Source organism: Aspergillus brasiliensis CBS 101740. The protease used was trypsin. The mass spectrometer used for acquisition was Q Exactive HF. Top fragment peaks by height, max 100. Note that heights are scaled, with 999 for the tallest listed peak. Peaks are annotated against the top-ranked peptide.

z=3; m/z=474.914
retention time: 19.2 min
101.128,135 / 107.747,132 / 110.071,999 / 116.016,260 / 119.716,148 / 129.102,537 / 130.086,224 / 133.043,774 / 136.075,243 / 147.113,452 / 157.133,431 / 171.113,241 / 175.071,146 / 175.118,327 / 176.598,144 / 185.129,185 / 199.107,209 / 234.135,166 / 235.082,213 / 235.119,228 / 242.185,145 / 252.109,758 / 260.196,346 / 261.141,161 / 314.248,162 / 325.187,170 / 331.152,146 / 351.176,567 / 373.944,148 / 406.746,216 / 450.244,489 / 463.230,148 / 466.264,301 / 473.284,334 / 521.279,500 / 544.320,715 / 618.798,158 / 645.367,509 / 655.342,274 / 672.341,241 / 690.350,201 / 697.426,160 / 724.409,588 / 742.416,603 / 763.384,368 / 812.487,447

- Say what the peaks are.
  y1 +R 175.118, y4 +ANL 473.284, y5 +A 544.320, y6 +T 645.367, y7 +P 742.416, b2 +NH 252.109, b3 +V 351.176, b4 +V 450.244, b5 +A 521.279, b5++ 261.141, y7-H2O 724.409, b2-NH3 235.082, internal VA 171.113, internal PT 199.107, imm H 110.071, imm C(cam) 133.043

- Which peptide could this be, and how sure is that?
  NHVVAC(cam)PTAANLR
Reliability: 99%
Close rivals: -

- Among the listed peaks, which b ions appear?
  b2, b3, b4 and b5.

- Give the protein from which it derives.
  Antifungal protein (ASPBRDRAFT_41941, A0A1L9UKQ3), residues 44 to 56.